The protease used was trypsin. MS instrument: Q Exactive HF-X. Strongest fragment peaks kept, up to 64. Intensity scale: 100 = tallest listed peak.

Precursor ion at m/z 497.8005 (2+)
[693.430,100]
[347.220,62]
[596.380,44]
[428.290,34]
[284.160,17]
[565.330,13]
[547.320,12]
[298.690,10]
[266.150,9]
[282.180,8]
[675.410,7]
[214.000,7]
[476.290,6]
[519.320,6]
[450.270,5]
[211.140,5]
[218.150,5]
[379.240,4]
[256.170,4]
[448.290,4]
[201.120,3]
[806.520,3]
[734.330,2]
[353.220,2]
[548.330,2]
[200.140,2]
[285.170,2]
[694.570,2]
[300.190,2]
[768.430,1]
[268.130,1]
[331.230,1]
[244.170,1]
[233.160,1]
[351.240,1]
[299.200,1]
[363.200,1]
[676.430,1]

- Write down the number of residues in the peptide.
  The peptide is 10 residues long.

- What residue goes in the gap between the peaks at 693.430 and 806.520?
  The spacing of 113.090 matches leucine or isoleucine (L/I), whose residue mass is 113.084.

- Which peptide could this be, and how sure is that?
  STIPPAPLAK
Confidence in the match: confident, 99%
Could also be: none found

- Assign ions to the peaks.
  200.140 y2-18; 201.120 y2-17; 218.150 y2; 266.150 PPA internal; 282.180 APL internal; 284.160 b3-18; 298.690 y6^2+; 331.230 y3; 347.220 y7^2+; 353.220 APLA internal; 428.290 y4; 450.270 PAPLA internal; 476.290 PPAPL internal; 596.380 y6; 693.430 y7; 806.520 y8

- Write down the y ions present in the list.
  y2, y3, y4, y6, y7 and y8.

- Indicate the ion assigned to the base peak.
  At m/z 693.430 the ion is y7, which denotes the last 7 residues (PPAPLAK), charge 1+.